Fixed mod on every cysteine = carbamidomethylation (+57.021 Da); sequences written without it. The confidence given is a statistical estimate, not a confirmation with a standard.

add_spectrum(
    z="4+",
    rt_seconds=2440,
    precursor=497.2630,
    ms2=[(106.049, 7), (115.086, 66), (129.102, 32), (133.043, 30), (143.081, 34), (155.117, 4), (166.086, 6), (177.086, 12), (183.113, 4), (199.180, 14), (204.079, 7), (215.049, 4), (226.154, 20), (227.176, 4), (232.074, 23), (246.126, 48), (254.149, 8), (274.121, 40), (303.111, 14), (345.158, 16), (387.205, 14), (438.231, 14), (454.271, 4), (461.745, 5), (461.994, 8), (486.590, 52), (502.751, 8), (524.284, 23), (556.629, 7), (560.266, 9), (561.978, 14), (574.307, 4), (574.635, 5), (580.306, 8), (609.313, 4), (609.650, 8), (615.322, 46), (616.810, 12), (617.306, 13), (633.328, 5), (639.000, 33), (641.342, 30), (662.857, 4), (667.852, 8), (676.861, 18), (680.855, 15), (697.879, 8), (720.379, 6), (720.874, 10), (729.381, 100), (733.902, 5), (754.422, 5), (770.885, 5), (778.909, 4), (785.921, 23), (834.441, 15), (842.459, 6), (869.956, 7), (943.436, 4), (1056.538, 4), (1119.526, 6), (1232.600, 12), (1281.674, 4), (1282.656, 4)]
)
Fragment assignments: 729.381 y13^2, 115.086 a2, 486.590 y13^3, 246.126 y5^2, 615.322 y16^3, 274.121 internal CL, 143.081 b2, 639.000 y17^3, 133.043 imm C(cam), 524.284 y14^3, 232.074 internal AC, 785.921 y14^2, 226.154 internal PK, 345.158 internal ACL, 680.855 y12^2, 561.978 y15^3, 199.180 internal LL-CO, 303.111 b3, 387.205 internal CLL, 438.231 y8^2, 617.306 y11^2 isotope, 1232.600 y11, 177.086 y2, 616.810 y11^2, 720.874 y13-NH3^2, 560.266 y10^2, 461.994 y16^4 isotope, 502.751 y9^2, 106.049 y1, 204.079 internal AC-CO, 842.459 y15^2, 720.379 y13-H2O^2, 1119.526 y10, 461.745 y16^4, 754.422 b7, 227.176 internal LL
Top candidate: AACLLPKLDELRDEGKAS
Confidence: 99%
Next best: none close
Modifications: only the fixed ones; Chemical formula: C84H144N24O29S; Calculated mass: 1985.0252 Da; Precursor mass error: -1.1 ppm; Share of listed intensity explained: 77%; Bond coverage: 13 of 17; Organism: Homo sapiens; Neutral mass: 1985.023 Da; Order not shown by the fragments: L11-D13, E14-K16

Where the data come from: Sample source (organism): Homo sapiens. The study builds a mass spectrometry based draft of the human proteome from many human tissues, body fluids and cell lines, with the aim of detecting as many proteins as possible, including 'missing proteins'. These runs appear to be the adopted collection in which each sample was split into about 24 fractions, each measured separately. Acquired with HCD fragmentation.